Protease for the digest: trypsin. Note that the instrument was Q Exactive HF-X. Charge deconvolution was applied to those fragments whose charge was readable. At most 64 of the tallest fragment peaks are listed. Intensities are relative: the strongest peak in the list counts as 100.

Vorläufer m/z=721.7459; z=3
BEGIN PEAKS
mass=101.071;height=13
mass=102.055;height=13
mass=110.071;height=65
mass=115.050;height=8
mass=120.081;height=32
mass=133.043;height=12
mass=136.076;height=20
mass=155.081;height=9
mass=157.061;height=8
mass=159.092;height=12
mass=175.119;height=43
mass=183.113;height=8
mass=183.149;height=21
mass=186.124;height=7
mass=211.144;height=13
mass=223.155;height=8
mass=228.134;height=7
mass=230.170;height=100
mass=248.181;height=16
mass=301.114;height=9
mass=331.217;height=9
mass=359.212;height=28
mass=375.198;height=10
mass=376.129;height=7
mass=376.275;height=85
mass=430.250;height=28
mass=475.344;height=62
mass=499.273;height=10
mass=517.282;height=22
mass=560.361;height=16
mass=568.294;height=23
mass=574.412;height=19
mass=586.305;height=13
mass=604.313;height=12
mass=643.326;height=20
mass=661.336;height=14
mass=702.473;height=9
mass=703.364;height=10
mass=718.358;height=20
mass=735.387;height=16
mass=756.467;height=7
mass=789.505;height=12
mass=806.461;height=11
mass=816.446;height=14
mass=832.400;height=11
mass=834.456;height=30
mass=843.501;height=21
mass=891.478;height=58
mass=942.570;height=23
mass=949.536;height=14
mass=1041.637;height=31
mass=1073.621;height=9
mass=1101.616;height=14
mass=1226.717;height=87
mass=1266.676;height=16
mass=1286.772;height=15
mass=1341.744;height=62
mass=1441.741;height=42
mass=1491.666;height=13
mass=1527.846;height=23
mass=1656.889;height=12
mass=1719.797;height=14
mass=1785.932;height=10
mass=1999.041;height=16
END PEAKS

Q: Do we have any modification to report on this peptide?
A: Modified: yes (a TMT 6/10/11-plex tag on the N-terminus, carbamidomethylation on C11 and a TMT 6/10/11-plex tag on K16).

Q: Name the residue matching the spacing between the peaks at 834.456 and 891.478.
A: Peak-to-peak difference 57.022; matches glycine (G), residue mass 57.021.

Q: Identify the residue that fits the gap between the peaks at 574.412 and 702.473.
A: The difference is 128.061, which corresponds to glutamine (Q), residue mass 128.059.

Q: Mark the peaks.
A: y(1)+ 376.275 | y(2)+ 475.344 | y(3)+ 574.412 | y(4)+ 702.473 | y(5)+ 789.505 | y(6)+ 949.536 | b(2)+ 430.250 | b(6)+ 834.456 | b(7)+ 891.478 | b(9)+ 1101.616 | b(5)-H2O+ 703.364 | b(6)-H2O+ 816.446 | a(6)+ 806.461 | a(9)+ 1073.621 | internal-C(cam)SQ 376.129 | Q immonium 101.071 | E immonium 102.055 | F immonium 120.081 | C(cam) immonium 133.043 | tag ion 230.170

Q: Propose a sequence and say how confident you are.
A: {"(tmt)-AEFGSLGPLLC(cam)SQVVK(tmt)": "98%"}